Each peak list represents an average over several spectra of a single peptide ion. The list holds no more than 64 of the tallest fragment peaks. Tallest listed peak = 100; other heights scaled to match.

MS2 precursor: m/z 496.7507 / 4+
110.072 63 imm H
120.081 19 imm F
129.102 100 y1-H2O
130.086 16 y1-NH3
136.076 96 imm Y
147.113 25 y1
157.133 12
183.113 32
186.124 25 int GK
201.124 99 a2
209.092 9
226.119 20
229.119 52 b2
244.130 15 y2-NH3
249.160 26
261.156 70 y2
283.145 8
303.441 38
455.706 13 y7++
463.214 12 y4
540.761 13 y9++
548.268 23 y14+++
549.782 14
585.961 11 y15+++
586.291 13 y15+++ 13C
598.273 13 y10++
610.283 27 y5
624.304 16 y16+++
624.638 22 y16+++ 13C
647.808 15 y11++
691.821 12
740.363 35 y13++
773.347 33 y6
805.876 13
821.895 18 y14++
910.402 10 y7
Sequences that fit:
1) LDLYGKVDGLHYFSDNK 99%
Mods: none
Formula: C91H134N22O28
Source protein: Outer membrane porin C (ompC, P06996)
Organism: Escherichia coli
Order not shown by the fragments: G5-K6, G9-L10, S14-D15

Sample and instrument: Organism: Escherichia coli. Peptide fragmentation: HCD.